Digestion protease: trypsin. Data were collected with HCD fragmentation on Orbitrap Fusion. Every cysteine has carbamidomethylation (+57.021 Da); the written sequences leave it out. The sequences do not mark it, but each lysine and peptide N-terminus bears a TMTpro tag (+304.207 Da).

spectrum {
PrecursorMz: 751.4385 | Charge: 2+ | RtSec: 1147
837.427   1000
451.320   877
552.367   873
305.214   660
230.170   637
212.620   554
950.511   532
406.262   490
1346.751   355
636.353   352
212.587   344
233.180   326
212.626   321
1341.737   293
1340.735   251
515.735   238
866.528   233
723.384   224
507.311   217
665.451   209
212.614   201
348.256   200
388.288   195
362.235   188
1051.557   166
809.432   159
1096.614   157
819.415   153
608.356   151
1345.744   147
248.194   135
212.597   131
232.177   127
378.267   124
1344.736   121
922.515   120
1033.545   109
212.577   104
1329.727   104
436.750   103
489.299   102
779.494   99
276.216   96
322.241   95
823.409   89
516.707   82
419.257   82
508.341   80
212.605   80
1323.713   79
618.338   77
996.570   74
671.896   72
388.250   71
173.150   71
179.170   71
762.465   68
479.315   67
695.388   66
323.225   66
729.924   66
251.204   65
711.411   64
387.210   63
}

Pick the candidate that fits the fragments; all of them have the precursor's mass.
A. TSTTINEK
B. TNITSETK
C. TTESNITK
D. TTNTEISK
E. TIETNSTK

Answer: C

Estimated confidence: high, 99%
Fragment assignments:
451.32 y1+ +K
552.37 y2+ +T
665.45 y3+ +I
779.49 y4+ +N
866.53 y5+ +S
1096.61 y7+ +TE
406.26 b1+ +T
507.31 b2+ +T
636.35 b3+ +E
723.38 b4+ +S
837.43 b5+ +N
950.51 b6+ +I
1051.56 b7+ +T
762.47 y4-NH3+
489.30 b2-H2O+
618.34 b3-H2O+
819.42 b5-H2O+
1033.55 b7-H2O+
378.27 a1+
479.32 a2+
608.36 a3+
695.39 a4+
809.43 a5+
922.52 a6+
305.21 whole tag